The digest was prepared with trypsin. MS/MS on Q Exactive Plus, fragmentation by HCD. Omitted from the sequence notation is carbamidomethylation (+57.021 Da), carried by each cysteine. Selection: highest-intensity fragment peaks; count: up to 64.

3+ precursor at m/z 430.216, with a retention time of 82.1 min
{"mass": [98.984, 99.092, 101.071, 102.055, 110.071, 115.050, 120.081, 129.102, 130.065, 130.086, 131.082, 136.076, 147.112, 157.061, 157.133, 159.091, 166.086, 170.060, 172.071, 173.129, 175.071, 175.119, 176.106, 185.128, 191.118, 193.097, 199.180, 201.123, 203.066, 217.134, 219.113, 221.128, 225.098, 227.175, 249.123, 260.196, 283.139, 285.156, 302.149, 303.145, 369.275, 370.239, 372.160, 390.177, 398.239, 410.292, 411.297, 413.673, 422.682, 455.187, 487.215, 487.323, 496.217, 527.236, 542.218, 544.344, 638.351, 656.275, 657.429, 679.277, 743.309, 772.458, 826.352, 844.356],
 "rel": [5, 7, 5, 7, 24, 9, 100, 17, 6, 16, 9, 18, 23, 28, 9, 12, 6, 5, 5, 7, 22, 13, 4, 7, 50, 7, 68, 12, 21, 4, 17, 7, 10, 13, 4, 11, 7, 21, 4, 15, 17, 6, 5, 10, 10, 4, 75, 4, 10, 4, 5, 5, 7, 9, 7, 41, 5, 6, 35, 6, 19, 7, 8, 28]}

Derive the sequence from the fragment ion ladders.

Precursor: m/z 430.216; charge: 3+; neutral mass: 1287.626 Da.

Stepping through the y ions from the C-terminus, beginning from water plus a proton (19.018):
y1 166.086: +147.068 = F
y2 303.145: +137.059 = H
y3 390.177: +87.032 = S
y4 527.236: +137.059 = H
y5 656.275: +129.039 = E
y6 743.309: +87.034 = S
y7 844.356: +101.047 = T
Intact peptide (MH+) less the final y ion: 444.28 = residues not identified by this step

Together the steps give <444.28>TSEHSHF, with each open stretch written as its mass.

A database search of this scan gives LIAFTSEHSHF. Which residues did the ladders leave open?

444.28 Da is LIAF, whose residues add up to 444.274.
Its calculated mass is 1287.625 Da, and the precursor gives 1287.626.

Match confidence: almost certain, 99%
Fragment annotation: [(120.081, "imm. F"), (199.180, "a2"), (844.356, "y7"), (110.071, "imm. H"), (743.309, "y6"), (303.145, "y2"), (227.175, "b2"), (422.682, "y7++"), (390.177, "y3"), (527.236, "y4"), (826.352, "y7-H2O"), (102.055, "imm. E"), (496.217, "y8++"), (656.275, "y5"), (166.086, "y1"), (487.215, "y8-H2O++"), (372.160, "y6++"), (413.673, "y7-H2O++"), (455.187, "int TSEH")]